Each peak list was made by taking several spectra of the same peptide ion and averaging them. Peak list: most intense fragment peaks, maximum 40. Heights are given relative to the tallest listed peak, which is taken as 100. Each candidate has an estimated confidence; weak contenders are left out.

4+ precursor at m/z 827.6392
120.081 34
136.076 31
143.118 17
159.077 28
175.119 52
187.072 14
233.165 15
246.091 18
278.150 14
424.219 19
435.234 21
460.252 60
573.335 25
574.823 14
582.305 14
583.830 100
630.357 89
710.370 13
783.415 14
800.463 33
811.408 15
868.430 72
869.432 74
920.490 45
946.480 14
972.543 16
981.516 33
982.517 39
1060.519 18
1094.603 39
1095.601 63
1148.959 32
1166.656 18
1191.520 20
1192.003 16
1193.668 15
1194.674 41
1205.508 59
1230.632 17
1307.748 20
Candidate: DEAM(+15.99)FYDEDYVTALEYGLPPTAGLGIGIDR (60%)
Annotation: 120.08 F immonium, 136.08 Y immonium, 175.12 y1, 424.22 PPTAG internal, 460.25 y4, 573.34 y5, 574.82 y12-H2O++, 583.83 y12++, 630.36 y6, 800.46 y8, 972.54 y10, 1166.66 y12

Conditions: Organism: Escherichia coli. Tandem mass spectra were obtained by HCD.